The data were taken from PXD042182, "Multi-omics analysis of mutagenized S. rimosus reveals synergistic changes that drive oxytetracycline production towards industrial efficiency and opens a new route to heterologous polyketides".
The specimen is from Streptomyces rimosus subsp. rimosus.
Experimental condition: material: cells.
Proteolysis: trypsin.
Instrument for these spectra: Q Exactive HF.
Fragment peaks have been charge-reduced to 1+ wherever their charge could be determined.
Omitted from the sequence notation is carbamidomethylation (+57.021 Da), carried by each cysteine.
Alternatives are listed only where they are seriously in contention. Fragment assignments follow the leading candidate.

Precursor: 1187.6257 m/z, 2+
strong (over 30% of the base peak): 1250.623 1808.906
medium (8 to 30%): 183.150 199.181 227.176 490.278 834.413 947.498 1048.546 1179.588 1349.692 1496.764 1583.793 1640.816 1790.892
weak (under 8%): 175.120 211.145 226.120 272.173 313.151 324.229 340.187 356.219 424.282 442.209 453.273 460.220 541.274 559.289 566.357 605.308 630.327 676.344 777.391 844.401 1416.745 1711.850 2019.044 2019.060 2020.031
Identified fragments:
175.120 y1 +R
272.173 y2 +P
490.278 y4 +FA
605.308 y5 +D
676.344 y6 +A
777.391 y7 +T
834.413 y8 +G
947.498 y9 +I
1048.546 y10 +T
1179.588 y11 +M
1250.623 y12 +A
1349.692 y13 +V
1496.764 y14 +F
1583.793 y15 +S
1640.816 y16 +G
1711.850 y17 +A
1808.906 y18 +P
2019.044 y20 +PL
227.176 b2 +LL
356.219 b3 +E
453.273 b4 +P
566.357 b5 +L
1790.892 y18-H2O
199.181 a2
183.150 PL-CO internal
211.145 PL internal
226.120 PAG internal
313.151 PAGS internal
340.187 LEP internal
460.220 PAGSF internal
559.289 PAGSFV internal
2020.031 y20 isotope
Suggested sequence: LLEPLPAGSFVAMTIGTADFAPR
Reliability: confident
Formula: C109H172N26O31S | Calculated mass: 2373.2403 Da | Mass error: -1.4 ppm | Intensity explained: 93% | From protein: S-adenosyl methyltransferase (SRIMR7_02025, A0ABY3YSG7) | Species: Streptomyces rimosus | Residues the ladder does not order: F20-A21